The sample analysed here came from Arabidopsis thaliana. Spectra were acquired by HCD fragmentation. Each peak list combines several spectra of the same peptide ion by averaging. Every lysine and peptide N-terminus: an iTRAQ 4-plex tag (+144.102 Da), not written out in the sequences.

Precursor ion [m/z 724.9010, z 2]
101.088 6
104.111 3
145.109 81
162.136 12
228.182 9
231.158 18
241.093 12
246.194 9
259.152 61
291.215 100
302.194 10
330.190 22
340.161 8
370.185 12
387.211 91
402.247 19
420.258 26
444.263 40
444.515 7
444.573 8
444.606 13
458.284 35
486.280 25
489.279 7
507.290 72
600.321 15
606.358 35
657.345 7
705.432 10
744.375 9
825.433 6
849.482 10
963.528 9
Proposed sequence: NAGVNGSVVSEK
Reliability: very high
Elemental formula: C55[13C]6H105N17[15N]2O21; Theoretical neutral mass: 1447.7874 Da; Explained intensity: 85%; Bond coverage: 11 of 11; Order not fixed by the main ion series: none
Explained peaks: y1 (291.215), y2 (420.258), y3 (507.290), y4 (606.358), y5 (705.432), y7 (849.482), y8 (963.528), b1 (259.152), b2 (330.190), b3 (387.211), b4 (486.280), b5 (600.321), b6 (657.345), b7 (744.375), y2-H2O (402.247), y3-H2O (489.279), b3-NH3 (370.185), b8-H2O (825.433), a1 (231.158), a2 (302.194), a4 (458.284), whole tag (145.109)